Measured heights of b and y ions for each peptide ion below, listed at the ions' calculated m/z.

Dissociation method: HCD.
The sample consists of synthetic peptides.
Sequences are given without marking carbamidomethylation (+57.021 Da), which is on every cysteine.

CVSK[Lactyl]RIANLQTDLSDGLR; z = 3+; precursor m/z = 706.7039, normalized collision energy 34
175.12	213	y1
288.20	57	y2
345.22	310	y3
460.25	46	y4
502.75	15	y9^2
547.28	201	y5
559.30	14	y10^2
660.37	285	y6
708.38	286	y13^2
775.39	314	y7
876.44	999	y8
1004.50	880	y9
1117.58	376	y10
1231.63	267	y11
1302.66	107	y12

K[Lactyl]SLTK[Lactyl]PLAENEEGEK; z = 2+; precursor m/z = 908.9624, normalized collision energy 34
147.11	513	y1
288.16	472	b2
333.18	135	y3
401.24	468	b3
462.22	142	y4
502.29	145	b4
705.30	177	y6
905.38	179	y8
1115.52	999	y10

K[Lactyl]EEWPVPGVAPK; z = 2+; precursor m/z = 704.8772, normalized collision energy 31
147.11	999	y1
244.17	306	y2
315.20	292	y3
330.17	870	b2
382.74	56	y8^2
414.27	33	y4
459.21	812	b3
471.29	14	y5
568.35	785	y6
604.82	24	y11^2
764.47	800	y8
841.41	16	b6
950.55	232	y9
1079.59	115	y10
1094.55	24	b9
1165.59	195	b10
1208.63	30	y11

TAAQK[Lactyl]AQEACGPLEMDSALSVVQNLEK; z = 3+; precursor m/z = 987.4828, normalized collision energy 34
147.11	155	y1
173.09	271	b2
244.13	137	b3
276.16	187	y2
372.19	186	b4
386.20	22	b7^2
389.24	145	y3
450.72	87	b8^2
486.24	86	b9^2
503.28	332	y4
572.30	389	b5
631.34	511	y5
643.34	295	b6
699.84	33	b13^2
730.41	706	y6
771.40	187	b7
829.48	337	y7
900.44	222	b8
916.51	999	y8
971.48	256	b9
1029.59	554	y9
1100.63	215	y10
1187.66	228	y11
1188.53	121	b11
1302.69	272	y12
1433.73	253	y13
1562.77	62	y14

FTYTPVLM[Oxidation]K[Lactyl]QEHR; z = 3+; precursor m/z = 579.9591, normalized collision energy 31
156.59	12	y2^2
175.12	325	y1
249.12	244	b2
312.18	203	y2
412.19	4	b3
441.22	75	y3
458.72	57	y6^2
513.23	49	b4
515.26	225	y7^2
564.80	34	y8^2
569.28	122	y4
613.32	999	y9^2
649.33	2	b10^2
663.85	115	y10^2
709.36	35	b6
745.38	73	y11^2
769.40	147	y5
795.90	47	y12^2
916.43	111	y6
969.48	4	b8
1029.51	191	y7
1128.58	21	y8
1225.64	141	y9
1297.65	8	b10
1326.68	4	y10

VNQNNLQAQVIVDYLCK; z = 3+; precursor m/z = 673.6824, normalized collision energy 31
147.11	415	y1
214.12	283	b2
307.14	999	y2
342.18	435	b3
420.23	194	y3
456.22	154	b4
505.27	194	y8^2
570.26	406	b5
583.29	282	y4
683.35	112	b6
698.32	481	y5
797.39	691	y6
811.41	307	b7
839.44	19	y14^2
882.44	33	b8
910.47	625	y7
960.49	10	y16^2
1009.54	307	y8
1109.57	119	b10
1137.60	90	y9
1208.63	59	y10
1336.69	28	y11

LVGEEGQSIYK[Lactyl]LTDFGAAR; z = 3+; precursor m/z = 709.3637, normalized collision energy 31
175.12	498	y1
213.16	60	b2
270.18	150	b3
317.19	53	y3
369.18	42	y7^2
374.21	420	y4
521.28	999	y5
525.78	142	y9^2
528.27	382	b5
585.29	52	b6
607.31	100	y10^2
636.31	675	y6
707.37	9	y12^2
737.36	936	y7
800.38	73	b8
850.44	617	y8
913.46	93	b9
976.49	39	b18^2
1050.56	183	y9
1076.53	136	b10
1213.62	144	y10
1326.71	46	y11
1413.74	60	y12

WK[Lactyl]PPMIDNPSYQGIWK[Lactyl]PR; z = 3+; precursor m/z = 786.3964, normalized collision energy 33
175.12	237	y1
272.17	746	y2
329.69	39	y4^2
387.20	539	b2
472.29	372	y3
484.26	57	b3
527.75	38	b8^2
652.34	74	y10^2
658.37	825	y4
712.35	178	b5
771.45	192	y5
825.43	187	b6
828.47	999	y6
956.53	470	y7
985.99	121	y16^2
1054.50	184	b8
1119.59	397	y8
1206.63	189	y9
1303.68	302	y10
1532.75	36	y12

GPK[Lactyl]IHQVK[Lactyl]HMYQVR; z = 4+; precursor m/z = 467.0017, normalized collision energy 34
155.08	138	b2
175.12	419	y1
274.19	127	y2
303.17	49	b5^2
355.20	317	b3
390.55	41	b9^3
402.25	361	y3
417.21	220	y6^2
466.58	201	y10^3
468.28	60	b4
504.27	34	y11^3
517.27	123	y7^2
565.31	999	y4
566.80	83	y8^2
570.98	198	y12^3
585.32	99	b9^2
603.33	44	y13^3
605.34	86	b5
630.83	95	y9^2
650.85	30	b10^2
696.35	634	y5
699.36	241	y10^2
733.40	43	b6
832.47	67	b7
833.41	401	y6
1032.58	71	b8
1033.52	112	y7
1132.59	48	y8

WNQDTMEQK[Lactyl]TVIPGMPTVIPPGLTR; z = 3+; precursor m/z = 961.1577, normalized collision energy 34
175.12	198	y1
301.13	64	b2
320.69	56	y6^2
429.19	47	b3
446.27	25	y4
525.82	41	y10^2
543.32	66	y5
544.22	68	b4
617.26	50	b9^2
640.38	999	y6
645.26	29	b5
668.38	65	y13^2
753.46	229	y7
776.30	28	b6
852.53	90	y8
905.35	47	b7
953.58	107	y9
1033.40	88	b8
1050.63	999	y10
1233.52	37	b9
1238.69	85	y12
1335.75	624	y13
1448.83	45	y14

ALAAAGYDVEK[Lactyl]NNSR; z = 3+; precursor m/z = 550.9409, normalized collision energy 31
175.12	325	y1
185.13	872	b2
245.62	10	y4^2
256.17	437	b3
262.15	182	y2
327.20	201	b4
345.68	109	y5^2
376.19	179	y3
398.24	150	b5
410.20	124	y6^2
455.26	127	b6
459.74	59	y7^2
490.24	676	y4
517.25	7	y8^2
581.29	18	b11^2
598.78	164	y9^2
618.32	79	b7
627.29	36	y10^2
662.81	7	y11^2
690.35	870	y5
698.33	2	y12^2
733.35	109	b8
733.85	7	y13^2
790.39	2	y14^2
819.40	999	y6
832.42	31	b9
918.46	268	y7
961.46	22	b10
1033.49	396	y8
1196.55	51	y9
1253.58	59	y10
1324.61	26	y11

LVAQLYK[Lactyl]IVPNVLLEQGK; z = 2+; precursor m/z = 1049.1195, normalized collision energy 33
147.11	82	y1
204.13	68	y2
213.16	317	b2
284.20	84	b3
332.19	111	y3
412.26	260	b4
461.24	202	y4
525.34	107	b5
574.32	295	y5
687.40	200	y6
688.40	97	b6
786.47	55	y7
888.52	98	b7
900.51	82	y8
997.57	999	y9
1096.64	405	y10
1209.72	325	y11
1409.84	167	y12
1410.84	175	b12
1572.90	175	y13
1685.98	39	y14

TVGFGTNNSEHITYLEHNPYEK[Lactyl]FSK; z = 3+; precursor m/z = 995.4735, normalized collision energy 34
147.11	159	y1
201.12	584	b2
234.14	230	y2
258.14	569	b3
381.21	220	y3
581.33	274	y4
710.37	114	y5
873.44	82	y6
970.49	999	y7
989.49	85	y15^2
1084.53	291	y8
1097.53	94	y17^2
1221.59	219	y9
1290.60	117	y21^2
1350.63	123	y10
1392.65	181	y23^2
1727.83	108	y13

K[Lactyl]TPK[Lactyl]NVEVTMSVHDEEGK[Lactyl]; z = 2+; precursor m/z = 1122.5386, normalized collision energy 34
110.07	151	imm. H
276.16	316	y2
302.17	694	b2
405.20	374	y3
534.24	562	y4
649.27	999	y5
812.45	317	b6
885.39	299	y7